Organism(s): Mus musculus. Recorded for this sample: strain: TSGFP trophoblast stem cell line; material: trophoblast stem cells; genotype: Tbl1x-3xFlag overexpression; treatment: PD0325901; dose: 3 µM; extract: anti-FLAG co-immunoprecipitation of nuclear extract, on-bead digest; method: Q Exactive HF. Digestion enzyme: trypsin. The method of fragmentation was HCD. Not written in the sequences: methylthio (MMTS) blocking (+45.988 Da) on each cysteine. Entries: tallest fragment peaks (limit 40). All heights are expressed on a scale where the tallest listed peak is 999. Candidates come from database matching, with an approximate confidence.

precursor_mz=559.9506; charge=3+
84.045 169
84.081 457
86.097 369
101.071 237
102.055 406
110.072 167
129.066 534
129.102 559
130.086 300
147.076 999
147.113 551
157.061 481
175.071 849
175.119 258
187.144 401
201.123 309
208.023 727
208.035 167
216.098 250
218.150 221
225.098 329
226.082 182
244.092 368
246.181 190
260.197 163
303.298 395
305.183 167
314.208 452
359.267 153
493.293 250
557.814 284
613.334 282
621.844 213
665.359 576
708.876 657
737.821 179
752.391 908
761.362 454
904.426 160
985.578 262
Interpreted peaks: 147.08 = a2, 752.39 = y14^2, 175.07 = b2, 708.88 = y13^2, 665.36 = y12^2, 129.10 = y1-H2O, 147.11 = y1, 157.06 = b2-H2O, 84.08 = immonium K-NH3, 102.06 = immonium E, 86.10 = immonium L/I, 244.09 = b3-H2O, 201.12 = y2-NH3, 130.09 = y1-NH3, 557.81 = y10^2, 613.33 = y11-NH3^2, 985.58 = y9, 493.29 = y9^2, 216.10 = internal-SQ, 101.07 = immonium Q, 218.15 = y2, 621.84 = y11^2, 84.05 = immonium E-H2O, 305.18 = y3
Putative peptide: SSSSSQESLNRPLSAK
Conf.: 99%
Lower-ranked matches: n/a
Chemical formula: C67H116N22O28
Error: -1.8 ppm
Share of listed intensity explained: 67%
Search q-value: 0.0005
Taxon: Mus musculus
Measured neutral mass: 1676.830 Da
Order taken from the database: S8-L13